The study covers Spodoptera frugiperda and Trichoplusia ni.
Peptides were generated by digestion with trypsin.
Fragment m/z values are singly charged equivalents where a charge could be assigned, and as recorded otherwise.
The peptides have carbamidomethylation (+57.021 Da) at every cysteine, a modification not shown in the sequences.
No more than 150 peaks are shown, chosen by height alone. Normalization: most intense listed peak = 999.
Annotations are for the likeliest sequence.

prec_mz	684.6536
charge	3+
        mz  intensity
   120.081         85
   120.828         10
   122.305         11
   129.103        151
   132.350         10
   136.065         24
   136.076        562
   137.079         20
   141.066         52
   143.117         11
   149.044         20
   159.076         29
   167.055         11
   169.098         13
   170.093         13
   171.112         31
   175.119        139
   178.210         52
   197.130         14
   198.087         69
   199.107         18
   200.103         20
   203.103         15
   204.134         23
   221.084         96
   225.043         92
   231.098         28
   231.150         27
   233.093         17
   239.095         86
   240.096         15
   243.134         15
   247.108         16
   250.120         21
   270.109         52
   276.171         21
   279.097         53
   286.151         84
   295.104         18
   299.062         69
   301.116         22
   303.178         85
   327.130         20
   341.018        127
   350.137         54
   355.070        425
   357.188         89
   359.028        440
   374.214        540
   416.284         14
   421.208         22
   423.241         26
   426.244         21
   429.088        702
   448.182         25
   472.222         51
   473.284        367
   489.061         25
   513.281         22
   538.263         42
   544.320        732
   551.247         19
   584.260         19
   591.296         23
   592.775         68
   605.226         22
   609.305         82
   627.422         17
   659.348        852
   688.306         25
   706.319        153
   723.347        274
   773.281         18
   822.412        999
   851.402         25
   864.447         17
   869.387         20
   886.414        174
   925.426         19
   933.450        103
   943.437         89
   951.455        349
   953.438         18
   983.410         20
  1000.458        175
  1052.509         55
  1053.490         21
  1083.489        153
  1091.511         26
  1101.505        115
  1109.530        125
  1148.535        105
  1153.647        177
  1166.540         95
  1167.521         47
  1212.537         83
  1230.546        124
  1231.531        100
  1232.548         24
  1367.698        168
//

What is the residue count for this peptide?
The peptide is 18 residues long.

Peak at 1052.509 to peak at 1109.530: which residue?
The step is 57.021; glycine (G) has residue mass 57.021 and matches it.

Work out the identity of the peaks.
175.12 is y1 +R; 303.18 is y2 +Q; 374.21 is y3 +A; 473.28 is y4 +V; 544.32 is y5 +A; 659.35 is y6 +D; 822.41 is y7 +Y; 951.46 is y8 +E; 1052.51 is y9 +T; 1109.53 is y10 +G; 1166.54 is y11 +G; 276.17 is b2 +KF; 423.24 is b3 +F; 538.26 is b4 +D; 609.31 is b5 +A; 723.35 is b6 +N; 886.41 is b7 +Y; 943.44 is b8 +G; 472.22 is b8^2+; 1000.46 is b9 +G; 1101.51 is b10 +T; 551.25 is b10^2+; 1230.55 is b11 +E; 286.15 is y2-17; 357.19 is y3-17; 933.45 is y8-18; 1091.51 is y10-18; 1148.54 is y11-18; 953.44 is y17-18^2+; 591.30 is b5-18; 706.32 is b6-17; 869.39 is b7-17; 925.43 is b8-18; 1083.49 is b10-18; 1212.54 is b11-18; 688.31 is b12-18^2+; 141.07 is int GT-18; 143.12 is int AV-28; 159.08 is int GT; 171.11 is int AV; 200.10 is int AQ; 203.10 is int TE-28; 231.10 is int TE; 279.10 is int YD; 301.12 is int DAN; 350.14 is int YDA; 448.18 is int FDAN; 120.08 is immonium F; 136.08 is immonium Y; 137.08 is immonium Y isotope

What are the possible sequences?
KFFDANYGGTEYDAVAQR
Certainty: 0.99

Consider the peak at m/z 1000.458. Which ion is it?
The m/z 1000.458 peak is b9, meaning the first 9 residues (KFFDANYGG), charge 1+.

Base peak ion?
The identity of the m/z 822.412 peak is y7: the last 7 residues (YDAVAQR), charge 1+.

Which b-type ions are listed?
b2, b3, b4, b5, b6, b7, b8, b9, b10 and b11.

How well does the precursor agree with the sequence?
The error is +0.2 ppm relative to the theoretical m/z of 684.6534.